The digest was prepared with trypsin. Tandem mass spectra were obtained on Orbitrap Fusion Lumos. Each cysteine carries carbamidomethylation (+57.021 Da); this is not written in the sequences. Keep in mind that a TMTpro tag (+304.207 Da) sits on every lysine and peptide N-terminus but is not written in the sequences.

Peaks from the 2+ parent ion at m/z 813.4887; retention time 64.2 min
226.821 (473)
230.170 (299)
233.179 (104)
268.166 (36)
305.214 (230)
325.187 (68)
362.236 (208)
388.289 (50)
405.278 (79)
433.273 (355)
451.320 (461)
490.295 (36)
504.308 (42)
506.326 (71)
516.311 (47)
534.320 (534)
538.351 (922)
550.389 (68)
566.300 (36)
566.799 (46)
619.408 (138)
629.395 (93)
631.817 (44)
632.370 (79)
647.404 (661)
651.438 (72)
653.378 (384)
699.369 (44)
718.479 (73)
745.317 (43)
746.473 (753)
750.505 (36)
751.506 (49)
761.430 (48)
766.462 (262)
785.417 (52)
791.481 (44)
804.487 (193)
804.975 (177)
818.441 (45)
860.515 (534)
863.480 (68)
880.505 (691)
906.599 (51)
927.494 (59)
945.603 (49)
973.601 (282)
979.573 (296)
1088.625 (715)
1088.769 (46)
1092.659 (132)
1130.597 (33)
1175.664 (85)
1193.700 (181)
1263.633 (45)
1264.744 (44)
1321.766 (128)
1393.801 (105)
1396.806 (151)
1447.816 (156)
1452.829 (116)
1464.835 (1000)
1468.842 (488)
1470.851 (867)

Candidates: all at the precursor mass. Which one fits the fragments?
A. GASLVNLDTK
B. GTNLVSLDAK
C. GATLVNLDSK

It's C: GATLVNLDSK.

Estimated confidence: 99%
Identified fragments:
  305.214 whole tag
  362.236 b1
  405.278 a2
  433.273 b2
  451.320 y1
  490.295 y6 2+
  506.326 a3
  516.311 b3-H2O
  534.320 b3
  538.351 y2
  619.408 a4
  629.395 b4-H2O
  647.404 b4
  653.378 y3
  718.479 a5
  746.473 b5
  766.462 y4
  804.487 precursor-H2O 2+
  804.975 precursor-NH3 2+
  860.515 b6
  863.480 y5-NH3
  880.505 y5
  945.603 a7
  973.601 b7
  979.573 y6
  1088.625 b8
  1092.659 y7
  1175.664 b9
  1193.700 y8
  1264.744 y9
Another precursor seems to contribute: QAQQGGQQMPAVGVVTVK [z=3] - b2 504.308, y2 550.389, b3 632.370, y3 651.438, y4 750.505, y6 906.599